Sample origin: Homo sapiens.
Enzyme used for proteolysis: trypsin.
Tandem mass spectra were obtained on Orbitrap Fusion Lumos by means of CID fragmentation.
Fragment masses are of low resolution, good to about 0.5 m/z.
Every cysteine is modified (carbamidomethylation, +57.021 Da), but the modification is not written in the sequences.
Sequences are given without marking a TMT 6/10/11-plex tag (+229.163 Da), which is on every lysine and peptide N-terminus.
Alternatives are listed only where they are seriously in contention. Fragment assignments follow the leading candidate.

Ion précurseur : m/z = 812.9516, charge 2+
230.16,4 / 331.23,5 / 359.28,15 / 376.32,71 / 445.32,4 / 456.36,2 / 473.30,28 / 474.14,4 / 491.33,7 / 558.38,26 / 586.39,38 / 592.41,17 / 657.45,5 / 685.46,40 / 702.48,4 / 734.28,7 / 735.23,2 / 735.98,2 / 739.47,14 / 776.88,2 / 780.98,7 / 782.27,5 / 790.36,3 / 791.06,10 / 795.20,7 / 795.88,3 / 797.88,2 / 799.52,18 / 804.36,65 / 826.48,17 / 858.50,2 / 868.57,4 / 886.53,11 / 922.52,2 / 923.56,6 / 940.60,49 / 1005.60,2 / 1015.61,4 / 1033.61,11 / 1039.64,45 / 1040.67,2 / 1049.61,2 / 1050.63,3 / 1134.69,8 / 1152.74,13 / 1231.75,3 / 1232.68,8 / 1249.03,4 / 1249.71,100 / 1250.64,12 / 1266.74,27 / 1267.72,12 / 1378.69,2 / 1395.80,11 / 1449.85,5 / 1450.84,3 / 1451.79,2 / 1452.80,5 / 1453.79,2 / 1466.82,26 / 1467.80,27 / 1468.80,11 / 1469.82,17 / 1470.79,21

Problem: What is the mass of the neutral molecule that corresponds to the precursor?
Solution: It is 1623.889 Da, since (m/z − 1.00728) × 2 gives that value.

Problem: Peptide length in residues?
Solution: 10 residues.

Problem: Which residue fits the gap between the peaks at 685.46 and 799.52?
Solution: The step is 114.06; asparagine (N) has residue mass 114.04 and matches it.

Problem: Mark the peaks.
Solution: 376.32 [y(1) +K], 491.33 [y(2) +D], 592.41 [y(3) +T], 739.47 [y(4) +F], 826.48 [y(5) +S], 940.60 [y(6) +N], 1039.64 [y(7) +V], 1152.74 [y(8) +I], 1266.74 [y(9) +N], 359.28 [b(1) +E], 473.30 [b(2) +N], 586.39 [b(3) +I], 685.46 [b(4) +V], 799.52 [b(5) +N], 886.53 [b(6) +S], 1033.61 [b(7) +F], 1249.71 [b(9) +TD], 922.52 [y(6)-H2O], 923.56 [y(6)-NH3], 456.36 [b(2)-NH3], 868.57 [b(6)-H2O], 1015.61 [b(7)-H2O], 1231.75 [b(9)-H2O], 1232.68 [b(9)-NH3], 331.23 [a(1)], 445.32 [a(2)], 558.38 [a(3)], 657.45 [a(4)], 858.50 [a(6)], 1005.60 [a(7)], 804.36 [precursor-H2O 2+], 474.14 [b(2) iso1], 1040.67 [y(7) iso1], 1250.64 [b(9) iso1], 1267.72 [y(9) iso1]

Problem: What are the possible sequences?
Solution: ENIVNSFTDK
Estimated probability: 99%
Other candidates: nothing close

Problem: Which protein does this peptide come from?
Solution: Serine/threonine-protein kinase greatwall (MASTL, Q96GX5), residues 507 to 516.